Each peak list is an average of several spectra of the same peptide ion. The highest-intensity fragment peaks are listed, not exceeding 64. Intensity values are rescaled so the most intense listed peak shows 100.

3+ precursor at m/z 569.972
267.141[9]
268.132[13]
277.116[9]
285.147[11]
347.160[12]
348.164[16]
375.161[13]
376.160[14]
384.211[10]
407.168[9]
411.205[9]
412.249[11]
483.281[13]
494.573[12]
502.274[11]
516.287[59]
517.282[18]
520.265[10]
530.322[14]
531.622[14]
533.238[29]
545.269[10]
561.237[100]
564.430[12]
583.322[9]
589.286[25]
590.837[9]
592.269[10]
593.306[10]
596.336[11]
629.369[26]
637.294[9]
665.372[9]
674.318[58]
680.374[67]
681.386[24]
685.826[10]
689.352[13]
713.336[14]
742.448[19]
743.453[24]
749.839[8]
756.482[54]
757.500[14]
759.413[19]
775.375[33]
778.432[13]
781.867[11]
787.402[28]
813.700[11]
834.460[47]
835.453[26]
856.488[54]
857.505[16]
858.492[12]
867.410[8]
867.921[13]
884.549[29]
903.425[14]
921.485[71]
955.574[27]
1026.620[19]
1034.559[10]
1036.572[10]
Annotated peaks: y4 = 583.322, y5 = 680.374, y8 = 921.485, y9 = 1034.559, b4 = 375.161, b5 = 561.237, b6 = 674.318, b7 = 787.402, a4 = 347.160, a5 = 533.238, a7 = 759.413, int(GYW) = 407.168, y5 iso1 = 681.386
Rank 1: PGGYWILSGPPIHWK
Reliability: 99%
Mods: none
Elemental formula: C85H118N20O18
Calculated monoisotopic mass: 1706.8933 Da
Explained intensity: 34%
Bond coverage: 6 of 14

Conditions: Material from Zea mays was analysed. MS2 fragmentation method: CID.